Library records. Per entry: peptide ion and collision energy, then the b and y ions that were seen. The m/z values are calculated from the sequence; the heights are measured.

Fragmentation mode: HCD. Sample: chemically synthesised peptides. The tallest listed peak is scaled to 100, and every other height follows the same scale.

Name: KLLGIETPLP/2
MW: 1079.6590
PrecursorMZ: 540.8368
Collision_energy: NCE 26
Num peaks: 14
116.071 100 y1
229.155 2 y2
326.207 6 y3
355.270 2 b3
378.237 4 b7^2+
426.763 11 b8^2+
427.255 6 y4
483.305 2 b9^2+
525.376 9 b5
556.298 1 y5
654.419 4 b6
755.466 29 b7
852.519 4 b8
965.603 95 b9

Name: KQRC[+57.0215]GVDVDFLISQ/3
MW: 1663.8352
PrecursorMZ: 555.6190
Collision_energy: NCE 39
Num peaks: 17
147.076 88 y1
234.108 100 y2
365.195 4 b6^2+
413.262 3 b3
422.708 30 b7^2+
472.243 10 b8^2+
529.756 82 b9^2+
573.293 4 b4
603.290 41 b10^2+
630.314 3 b5
659.832 15 b11^2+
729.382 6 b6
844.409 20 b7
943.478 5 b8
1058.505 28 b9
1205.573 10 b10
1318.657 4 b11

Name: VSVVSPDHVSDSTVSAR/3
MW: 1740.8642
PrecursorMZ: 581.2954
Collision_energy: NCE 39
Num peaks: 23
175.119 12 y1
187.108 37 b2
246.156 3 y2
286.176 8 b3
333.188 8 y3
432.257 4 y4
529.765 26 y10^2+
533.304 4 y5
587.278 6 y11^2+
620.336 36 y6
635.805 23 y12^2+
679.321 27 y13^2+
728.855 6 y14^2+
735.363 13 y7
778.389 3 y15^2+
821.415 1 b8
821.905 3 y16^2+
822.395 100 y8
921.464 45 y9
1058.522 17 y10
1173.549 10 y11
1270.602 11 y12
1357.634 5 y13